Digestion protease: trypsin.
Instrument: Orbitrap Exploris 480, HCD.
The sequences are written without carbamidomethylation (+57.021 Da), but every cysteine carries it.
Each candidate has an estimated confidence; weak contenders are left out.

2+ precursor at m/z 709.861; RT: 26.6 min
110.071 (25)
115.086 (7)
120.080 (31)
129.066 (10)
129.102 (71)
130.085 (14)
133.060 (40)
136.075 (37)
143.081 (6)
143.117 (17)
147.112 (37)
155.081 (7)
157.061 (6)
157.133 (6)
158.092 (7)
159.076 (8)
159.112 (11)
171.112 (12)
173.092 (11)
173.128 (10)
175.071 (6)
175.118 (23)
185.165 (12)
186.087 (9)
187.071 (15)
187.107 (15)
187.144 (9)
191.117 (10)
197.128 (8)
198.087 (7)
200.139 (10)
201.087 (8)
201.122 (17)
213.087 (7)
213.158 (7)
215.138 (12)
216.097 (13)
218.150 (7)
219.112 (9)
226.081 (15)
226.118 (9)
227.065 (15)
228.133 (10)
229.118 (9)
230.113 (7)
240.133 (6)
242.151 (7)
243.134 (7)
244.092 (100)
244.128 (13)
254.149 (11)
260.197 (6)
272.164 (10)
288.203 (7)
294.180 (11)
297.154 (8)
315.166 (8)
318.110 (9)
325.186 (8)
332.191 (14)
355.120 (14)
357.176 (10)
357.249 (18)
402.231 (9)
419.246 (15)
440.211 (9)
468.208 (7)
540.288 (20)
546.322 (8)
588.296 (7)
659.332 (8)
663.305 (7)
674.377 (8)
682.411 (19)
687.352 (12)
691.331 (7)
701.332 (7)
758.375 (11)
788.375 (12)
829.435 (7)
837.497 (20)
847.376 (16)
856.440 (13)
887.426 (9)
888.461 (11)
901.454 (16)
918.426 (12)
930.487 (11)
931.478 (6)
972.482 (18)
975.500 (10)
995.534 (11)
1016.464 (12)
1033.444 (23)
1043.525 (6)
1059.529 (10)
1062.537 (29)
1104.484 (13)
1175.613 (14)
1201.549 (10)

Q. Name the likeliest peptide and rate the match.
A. DQLSSDVQTLNAK - 0.99

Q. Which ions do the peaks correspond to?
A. 129.10 [y1-H2O+] | 130.09 [y1-NH3+] | 147.11 [y1+] | 200.14 [y2-H2O+] | 201.12 [y2-NH3+] | 216.10 [a2+] | 218.15 [y2+] | 226.08 [b2-H2O+] | 227.07 [b2-NH3+] | 244.09 [b2+] | 315.17 [y3-NH3+] | 332.19 [y3+] | 357.18 [b3+] | 546.32 [y5+] | 674.38 [y6+] | 701.33 [prec-NH3++] | 888.46 [y8+] | 975.50 [y9+] | 1062.54 [y10+] | 1175.61 [y11+] | 1201.55 [b11+]

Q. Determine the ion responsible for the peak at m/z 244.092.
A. It is b2+ at m/z 244.092: the first 2 residues (DQ), charge 1+.

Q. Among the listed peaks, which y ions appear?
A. y1, y2, y3, y5, y6, y8, y9, y10 and y11.

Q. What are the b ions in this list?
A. b2, b3 and b11.

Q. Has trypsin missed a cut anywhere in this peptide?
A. Missed cleavages: none.